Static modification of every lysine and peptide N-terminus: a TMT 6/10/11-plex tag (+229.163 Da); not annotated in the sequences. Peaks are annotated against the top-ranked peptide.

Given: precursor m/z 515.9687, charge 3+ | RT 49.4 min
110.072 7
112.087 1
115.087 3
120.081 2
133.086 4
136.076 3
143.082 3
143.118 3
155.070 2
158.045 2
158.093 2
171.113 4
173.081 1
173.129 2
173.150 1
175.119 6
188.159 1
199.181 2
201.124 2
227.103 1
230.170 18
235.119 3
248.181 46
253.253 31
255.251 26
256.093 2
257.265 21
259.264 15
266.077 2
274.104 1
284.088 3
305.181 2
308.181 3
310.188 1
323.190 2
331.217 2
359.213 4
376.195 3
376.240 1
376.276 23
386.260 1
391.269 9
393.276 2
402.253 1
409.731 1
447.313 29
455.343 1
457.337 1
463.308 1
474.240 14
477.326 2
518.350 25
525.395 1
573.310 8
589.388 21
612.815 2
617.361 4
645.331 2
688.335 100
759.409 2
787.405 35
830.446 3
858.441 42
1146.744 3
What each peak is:
y1 +K: 376.276
y2 +A: 447.313
y3 +A: 518.350
y4 +A: 589.388
b1 +E: 359.213
b2 +D: 474.240
b3 +V: 573.310
b4 +D: 688.335
b5 +V: 787.405
b6 +A: 858.441
a1: 331.217
a5: 759.409
a6: 830.446
internal AA-CO: 115.087
internal AA: 143.082
internal VA-CO: 143.118
internal VA: 171.113
whole tag: 230.170
Candidates:
- EDVDVAVAAAK (very high)
Modifications: only the fixed ones
Molecular formula: C62[13C]8H118N14[15N]2O22
Theoretical neutral mass: 1544.8816 Da
Precursor mass error: +1.7 ppm
Cleavages seen: 10 of 10
Organism: Pisum sativum
Observed mass: 1544.884 Da
Order taken from the database: none

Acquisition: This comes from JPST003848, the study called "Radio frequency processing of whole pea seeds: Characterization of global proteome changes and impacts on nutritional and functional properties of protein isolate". Sample species: Lathyrus oleraceus subsp. oleraceus. Conditions of this sample: material: seed protein isolate. The peptides result from digestion with trypsin. The instrument in this experiment was Q Exactive.